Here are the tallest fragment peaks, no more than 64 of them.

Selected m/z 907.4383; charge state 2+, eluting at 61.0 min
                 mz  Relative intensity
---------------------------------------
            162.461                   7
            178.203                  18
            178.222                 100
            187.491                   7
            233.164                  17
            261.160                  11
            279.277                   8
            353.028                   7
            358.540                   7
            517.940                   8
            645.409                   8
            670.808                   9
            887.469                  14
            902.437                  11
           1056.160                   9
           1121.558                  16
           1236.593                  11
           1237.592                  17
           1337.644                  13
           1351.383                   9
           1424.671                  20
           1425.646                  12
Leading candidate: FLESTDSFNNELK[GG]R
Estimated probability: 90%
Other possibilities: none close
Calculated mass: 1812.8642 Da
Precursor error: -1.2 ppm
Share of listed intensity explained: 30%
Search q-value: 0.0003
Source protein: SWI/SNF-related matrix-associated actin-dependent regulator of chromatin subfamily E member 1 (SMARCE1, Q969G3)
Explained peaks: 233.16 is a2; 261.16 is b2; 887.47 is y6; 1121.56 is y8; 1236.59 is y9; 1337.64 is y10; 1424.67 is y11

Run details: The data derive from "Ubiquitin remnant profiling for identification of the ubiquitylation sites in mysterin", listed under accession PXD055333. Sample: Homo sapiens. Recorded for this sample: strain: HEK293T; material: cells; genotype: mysterin RING finger mutant (H4014N) overexpression; extract: K-ε-GG ubiquitin remnant peptide enrichment. The peptides come from proteins digested with trypsin. Fragmentation: HCD; instrument: Orbitrap Fusion Lumos.